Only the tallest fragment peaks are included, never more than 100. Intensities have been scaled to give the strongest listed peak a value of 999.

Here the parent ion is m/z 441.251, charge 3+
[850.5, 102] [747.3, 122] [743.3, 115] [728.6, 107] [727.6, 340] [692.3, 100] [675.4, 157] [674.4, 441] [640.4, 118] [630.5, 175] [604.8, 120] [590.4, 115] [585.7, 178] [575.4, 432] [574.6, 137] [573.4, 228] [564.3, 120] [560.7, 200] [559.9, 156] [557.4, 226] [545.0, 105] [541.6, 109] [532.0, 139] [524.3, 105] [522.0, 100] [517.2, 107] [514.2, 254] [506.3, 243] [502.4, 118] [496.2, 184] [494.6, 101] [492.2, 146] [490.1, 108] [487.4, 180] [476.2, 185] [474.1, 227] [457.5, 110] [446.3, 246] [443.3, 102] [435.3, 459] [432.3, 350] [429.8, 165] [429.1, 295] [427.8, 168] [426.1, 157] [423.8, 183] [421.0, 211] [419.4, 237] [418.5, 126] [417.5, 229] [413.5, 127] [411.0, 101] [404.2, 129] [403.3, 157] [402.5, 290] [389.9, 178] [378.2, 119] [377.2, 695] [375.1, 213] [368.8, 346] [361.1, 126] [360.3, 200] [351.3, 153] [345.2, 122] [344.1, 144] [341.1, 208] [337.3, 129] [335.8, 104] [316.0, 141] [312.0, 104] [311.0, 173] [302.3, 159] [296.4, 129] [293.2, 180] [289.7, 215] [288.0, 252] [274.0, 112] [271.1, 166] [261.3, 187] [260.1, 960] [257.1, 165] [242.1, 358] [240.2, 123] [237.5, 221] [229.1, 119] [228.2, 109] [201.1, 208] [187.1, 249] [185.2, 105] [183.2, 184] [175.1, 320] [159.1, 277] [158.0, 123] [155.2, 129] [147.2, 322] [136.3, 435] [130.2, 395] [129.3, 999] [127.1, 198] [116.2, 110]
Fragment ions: {"b2++": 129.3, "y2": 260.1, "parent-H2O+++": 435.3, "y6": 674.4, "Imm-Y": 136.3, "y5": 575.4, "y2-H2O": 242.1, "y1": 147.2, "y7++": 402.5, "y4": 446.3, "y6 M+1": 675.4, "b9++": 532.0, "b2-NH3": 240.2, "b4-NH3": 502.4}
Proposed sequence: KKYVEVEADLK [very high]
Molecular formula: C60H100N14O19
Theoretical neutral mass: 1320.7289 Da
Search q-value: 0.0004
Order taken from the database: Y3-V4, A8-D9

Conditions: The biological source of the sample is Methylorubrum extorquens PA1. Sample details: strain: PA1; material: bacterial cells. The peptides come from proteins digested with trypsin. For these measurements the instrument was Orbitrap Fusion and fragmentation was done by HCD. The fragment scans are low resolution (about ±0.5 m/z).